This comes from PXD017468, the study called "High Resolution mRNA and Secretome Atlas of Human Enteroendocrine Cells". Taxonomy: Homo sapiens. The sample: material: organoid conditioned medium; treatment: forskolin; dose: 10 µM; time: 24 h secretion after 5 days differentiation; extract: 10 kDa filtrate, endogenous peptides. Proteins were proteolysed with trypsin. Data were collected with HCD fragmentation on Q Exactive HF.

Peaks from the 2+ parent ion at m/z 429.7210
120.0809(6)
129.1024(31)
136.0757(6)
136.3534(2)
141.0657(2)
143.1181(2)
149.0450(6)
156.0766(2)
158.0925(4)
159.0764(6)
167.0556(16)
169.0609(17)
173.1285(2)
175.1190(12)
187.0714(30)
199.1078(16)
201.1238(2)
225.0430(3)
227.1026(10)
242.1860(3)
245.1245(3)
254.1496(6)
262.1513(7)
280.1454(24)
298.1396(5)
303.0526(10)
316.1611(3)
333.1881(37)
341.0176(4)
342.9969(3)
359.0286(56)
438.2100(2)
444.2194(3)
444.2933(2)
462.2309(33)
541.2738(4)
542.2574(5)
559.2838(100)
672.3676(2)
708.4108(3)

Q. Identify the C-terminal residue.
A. R, arginine.

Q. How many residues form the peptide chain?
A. Number of residues: 8.

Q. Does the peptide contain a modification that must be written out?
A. Nope.

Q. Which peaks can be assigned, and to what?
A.
mz,ion
175.1190,y1+ +R
262.1513,y2+ +S
333.1881,y3+ +A
462.2309,y4+ +E
559.2838,y5+ +P
280.1454,y5++
672.3676,y6+ +L
187.0714,b2+ +EG
158.0925,y1-NH3+
245.1245,y2-NH3+
316.1611,y3-NH3+
444.2194,y4-H2O+
541.2738,y5-H2O+
542.2574,y5-NH3+
169.0609,b2-H2O+
159.0764,a2+
199.1078,PE-CO internal
227.1026,PE internal
298.1396,PEA internal

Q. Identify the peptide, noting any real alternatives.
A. EGLPEASR
Conf.: high, 99%

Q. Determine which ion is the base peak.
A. m/z 559.2838 represents y5+, namely the last 5 residues (PEASR), charge 1+.